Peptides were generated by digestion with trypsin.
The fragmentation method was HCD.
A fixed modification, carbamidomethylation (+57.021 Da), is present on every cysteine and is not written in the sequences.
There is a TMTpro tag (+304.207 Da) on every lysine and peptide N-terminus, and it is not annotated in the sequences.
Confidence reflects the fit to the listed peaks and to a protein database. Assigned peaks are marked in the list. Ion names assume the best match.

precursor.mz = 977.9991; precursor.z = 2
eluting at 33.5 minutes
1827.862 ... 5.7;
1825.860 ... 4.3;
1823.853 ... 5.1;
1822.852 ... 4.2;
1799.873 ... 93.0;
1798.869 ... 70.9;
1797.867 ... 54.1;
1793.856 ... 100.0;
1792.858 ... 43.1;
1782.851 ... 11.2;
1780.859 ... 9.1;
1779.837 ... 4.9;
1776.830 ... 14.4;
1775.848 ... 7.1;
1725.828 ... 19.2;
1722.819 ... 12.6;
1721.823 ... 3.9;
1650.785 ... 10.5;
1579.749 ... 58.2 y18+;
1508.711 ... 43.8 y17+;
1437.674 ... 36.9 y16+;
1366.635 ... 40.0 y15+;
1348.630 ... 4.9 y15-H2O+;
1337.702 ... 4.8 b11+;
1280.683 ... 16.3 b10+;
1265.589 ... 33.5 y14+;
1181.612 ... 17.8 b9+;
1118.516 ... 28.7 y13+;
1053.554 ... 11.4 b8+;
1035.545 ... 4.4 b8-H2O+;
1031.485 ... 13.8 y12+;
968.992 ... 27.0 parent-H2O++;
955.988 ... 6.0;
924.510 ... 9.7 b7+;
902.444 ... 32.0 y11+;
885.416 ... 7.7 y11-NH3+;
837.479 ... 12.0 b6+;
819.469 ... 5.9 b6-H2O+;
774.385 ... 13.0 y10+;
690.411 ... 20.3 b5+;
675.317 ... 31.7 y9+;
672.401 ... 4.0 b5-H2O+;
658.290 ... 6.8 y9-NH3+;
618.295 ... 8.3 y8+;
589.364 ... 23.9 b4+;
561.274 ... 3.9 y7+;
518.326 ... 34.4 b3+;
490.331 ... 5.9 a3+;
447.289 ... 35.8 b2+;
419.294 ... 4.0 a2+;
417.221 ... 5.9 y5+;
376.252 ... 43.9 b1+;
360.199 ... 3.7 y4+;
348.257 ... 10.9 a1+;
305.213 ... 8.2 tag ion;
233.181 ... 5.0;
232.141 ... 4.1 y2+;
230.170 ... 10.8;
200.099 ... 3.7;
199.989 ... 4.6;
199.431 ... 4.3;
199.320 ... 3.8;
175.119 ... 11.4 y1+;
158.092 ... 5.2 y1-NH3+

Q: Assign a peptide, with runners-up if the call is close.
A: AAAATFSEQVGGGSGGAGR
Reliability: 99%
Could also be: n/a

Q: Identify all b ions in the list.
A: b1, b2, b3, b4, b5, b6, b7, b8, b9, b10 and b11.

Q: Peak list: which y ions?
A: y1, y2, y4, y5, y7, y8, y9, y10, y11, y12, y13, y14, y15, y16, y17 and y18.